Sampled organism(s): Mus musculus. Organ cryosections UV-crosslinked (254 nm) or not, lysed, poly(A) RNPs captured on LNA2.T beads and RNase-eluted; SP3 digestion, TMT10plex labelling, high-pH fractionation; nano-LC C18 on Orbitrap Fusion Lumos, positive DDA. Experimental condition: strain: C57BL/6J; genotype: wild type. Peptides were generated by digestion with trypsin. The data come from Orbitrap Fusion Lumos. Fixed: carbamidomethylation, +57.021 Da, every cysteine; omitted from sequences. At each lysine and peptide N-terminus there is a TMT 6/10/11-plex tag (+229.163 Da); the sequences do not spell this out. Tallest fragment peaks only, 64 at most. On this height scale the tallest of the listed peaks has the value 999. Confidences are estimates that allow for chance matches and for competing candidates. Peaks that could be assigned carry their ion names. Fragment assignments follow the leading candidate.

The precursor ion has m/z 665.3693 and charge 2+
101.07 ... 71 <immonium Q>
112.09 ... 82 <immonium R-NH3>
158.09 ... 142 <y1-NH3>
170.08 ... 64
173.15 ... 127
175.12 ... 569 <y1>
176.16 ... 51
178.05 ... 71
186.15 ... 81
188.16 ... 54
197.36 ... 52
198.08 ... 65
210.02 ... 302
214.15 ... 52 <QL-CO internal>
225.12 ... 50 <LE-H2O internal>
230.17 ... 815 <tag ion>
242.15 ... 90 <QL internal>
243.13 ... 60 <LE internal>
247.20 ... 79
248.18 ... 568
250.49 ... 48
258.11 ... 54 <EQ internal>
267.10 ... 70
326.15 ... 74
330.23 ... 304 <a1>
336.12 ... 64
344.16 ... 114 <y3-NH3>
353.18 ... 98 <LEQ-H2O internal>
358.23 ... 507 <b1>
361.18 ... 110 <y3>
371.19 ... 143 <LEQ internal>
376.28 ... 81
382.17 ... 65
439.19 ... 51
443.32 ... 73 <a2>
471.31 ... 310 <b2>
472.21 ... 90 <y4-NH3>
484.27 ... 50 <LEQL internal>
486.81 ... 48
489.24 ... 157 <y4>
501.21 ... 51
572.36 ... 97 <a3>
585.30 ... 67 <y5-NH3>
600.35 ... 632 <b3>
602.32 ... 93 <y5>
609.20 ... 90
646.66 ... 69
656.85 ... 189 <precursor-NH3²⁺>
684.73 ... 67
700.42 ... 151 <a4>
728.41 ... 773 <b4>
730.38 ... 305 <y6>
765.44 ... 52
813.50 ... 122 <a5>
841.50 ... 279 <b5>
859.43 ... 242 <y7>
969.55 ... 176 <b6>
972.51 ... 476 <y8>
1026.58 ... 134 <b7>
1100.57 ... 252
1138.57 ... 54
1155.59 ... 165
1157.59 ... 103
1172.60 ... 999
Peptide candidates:
#1 QLEQLQGER 99%
Chemical formula: C53[13C]4H97N16[15N]O19
Calculated monoisotopic mass: 1328.7251 Da
Precursor mass error: -0.8 ppm
Explained intensity: 66%
Bonds covered: 8 of 8
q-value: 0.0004
Measured neutral mass: 1328.724 Da
Residues the ladder does not order: none